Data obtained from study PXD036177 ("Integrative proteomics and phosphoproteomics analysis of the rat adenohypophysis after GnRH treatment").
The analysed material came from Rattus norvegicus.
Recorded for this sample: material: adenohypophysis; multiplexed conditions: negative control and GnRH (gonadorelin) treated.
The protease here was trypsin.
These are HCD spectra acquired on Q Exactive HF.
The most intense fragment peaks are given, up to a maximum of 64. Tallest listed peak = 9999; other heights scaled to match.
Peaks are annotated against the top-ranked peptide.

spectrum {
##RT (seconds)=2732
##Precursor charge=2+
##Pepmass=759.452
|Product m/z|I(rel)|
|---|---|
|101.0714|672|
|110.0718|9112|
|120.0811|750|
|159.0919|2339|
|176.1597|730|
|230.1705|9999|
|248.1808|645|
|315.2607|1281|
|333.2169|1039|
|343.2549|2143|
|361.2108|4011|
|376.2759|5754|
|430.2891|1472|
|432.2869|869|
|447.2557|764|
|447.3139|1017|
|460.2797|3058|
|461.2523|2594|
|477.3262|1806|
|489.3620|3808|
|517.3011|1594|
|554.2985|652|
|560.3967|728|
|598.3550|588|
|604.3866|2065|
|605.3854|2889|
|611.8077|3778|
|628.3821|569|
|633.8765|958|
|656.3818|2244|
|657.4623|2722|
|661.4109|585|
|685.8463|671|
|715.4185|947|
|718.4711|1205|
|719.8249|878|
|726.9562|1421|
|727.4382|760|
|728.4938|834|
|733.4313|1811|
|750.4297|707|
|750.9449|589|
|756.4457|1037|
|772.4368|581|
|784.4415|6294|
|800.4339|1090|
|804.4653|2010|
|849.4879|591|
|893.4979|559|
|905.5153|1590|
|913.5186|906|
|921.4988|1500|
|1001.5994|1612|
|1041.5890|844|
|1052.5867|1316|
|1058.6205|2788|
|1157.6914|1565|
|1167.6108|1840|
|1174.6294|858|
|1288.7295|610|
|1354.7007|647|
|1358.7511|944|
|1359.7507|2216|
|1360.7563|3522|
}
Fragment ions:
376.2759,y(1) +K[+229.1629]
477.3262,y(2) +T
605.3854,y(3) +Q
718.4711,y(4) +I
1001.5994,y(6) +PW
1058.6205,y(7) +G
1157.6914,y(8) +V
361.2108,b(1) +[+229.1629]-M
460.2797,b(2) +V
517.3011,b(3) +G
800.4339,b(5) +PW
913.5186,b(6) +I
333.2169,a(1)
432.2869,a(2)
772.4368,a(5)
101.0714,imm Q
159.0919,imm W
230.1705,cleaved tag
Putative IDs:
#1 [+229.1629]-MVGPWIQTK[+229.1629] - almost certain
Modifications: a TMT 6/10/11-plex tag on the N-terminus and a TMT 6/10/11-plex tag on K9; Elemental formula: C65[13C]8H118N14[15N]2O16S; Calculated monoisotopic mass: 1516.8842 Da; Cleavages seen: 7 of 8; Peptide ends: one end was not made by the enzyme